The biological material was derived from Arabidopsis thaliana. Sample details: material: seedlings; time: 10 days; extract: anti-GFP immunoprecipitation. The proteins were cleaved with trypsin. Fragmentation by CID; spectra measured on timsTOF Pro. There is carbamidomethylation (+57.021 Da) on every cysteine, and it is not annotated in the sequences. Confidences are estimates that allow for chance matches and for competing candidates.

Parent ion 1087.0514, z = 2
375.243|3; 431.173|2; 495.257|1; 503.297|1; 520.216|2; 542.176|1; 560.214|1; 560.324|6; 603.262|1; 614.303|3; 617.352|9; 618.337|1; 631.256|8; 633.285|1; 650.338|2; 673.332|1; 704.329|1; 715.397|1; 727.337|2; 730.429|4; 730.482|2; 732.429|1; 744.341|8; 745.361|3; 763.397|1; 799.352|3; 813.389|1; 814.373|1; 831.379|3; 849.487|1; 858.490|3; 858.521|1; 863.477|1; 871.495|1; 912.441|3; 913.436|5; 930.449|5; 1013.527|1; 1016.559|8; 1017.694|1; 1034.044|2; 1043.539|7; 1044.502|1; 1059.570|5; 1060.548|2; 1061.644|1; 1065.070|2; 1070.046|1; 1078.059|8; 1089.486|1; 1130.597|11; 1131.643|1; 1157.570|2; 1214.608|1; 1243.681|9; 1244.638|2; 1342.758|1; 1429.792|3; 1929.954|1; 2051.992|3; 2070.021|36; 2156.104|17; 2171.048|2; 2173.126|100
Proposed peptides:
1. ACAEQALSVLNGTQLGGQSIR - high
Mods: only the fixed ones
Calculated mass: 2172.0957 Da
Error: -3.4 ppm
Bond coverage: 15 of 20
Precursor neutral mass: 2172.088 Da
Residues whose order the peaks leave open: A1-E4, S19-R21
Peak assignments:
375.243|3 <y3>; 431.173|2 <unknown>; 495.257|1 <unknown>; 503.297|1 <y4>; 520.216|2 <unknown>; 542.176|1 <unknown>; 560.214|1 <b5>; 560.324|6 <y5>; 603.262|1 <a6>; 614.303|3 <unknown>; 617.352|9 <y6>; 618.337|1 <unknown>; 631.256|8 <b6>; 633.285|1 <unknown>; 650.338|2 <unknown>; 673.332|1 <unknown>; 704.329|1 <unknown>; 715.397|1 <y14++>; 727.337|2 <unknown>; 730.429|4 <y7>; 730.482|2 <unknown>; 732.429|1 <unknown>; 744.341|8 <b7>; 745.361|3 <unknown>; 763.397|1 <unknown>; 799.352|3 <unknown>; 813.389|1 <unknown>; 814.373|1 <unknown>; 831.379|3 <b8>; 849.487|1 <unknown>; 858.490|3 <y8>; 858.521|1 <unknown>; 863.477|1 <unknown>; 871.495|1 <y17++>; 912.441|3 <b9-H2O>; 913.436|5 <unknown>; 930.449|5 <b9>; 1013.527|1 <unknown>; 1016.559|8 <y10>; 1017.694|1 <unknown>; 1034.044|2 <unknown>; 1043.539|7 <b10>; 1044.502|1 <unknown>; 1059.570|5 <unknown>; 1060.548|2 <unknown>; 1061.644|1 <unknown>; 1065.070|2 <unknown>; 1070.046|1 <unknown>; 1078.059|8 <parent-H2O++>; 1089.486|1 <unknown>; 1130.597|11 <y11>; 1131.643|1 <unknown>; 1157.570|2 <b11>; 1214.608|1 <b12>; 1243.681|9 <y12>; 1244.638|2 <unknown>; 1342.758|1 <y13>; 1429.792|3 <y14>; 1929.954|1 <unknown>; 2051.992|3 <unknown>; 2070.021|36 <unknown>; 2156.104|17 <unknown>; 2171.048|2 <unknown>; 2173.126|100 <parent>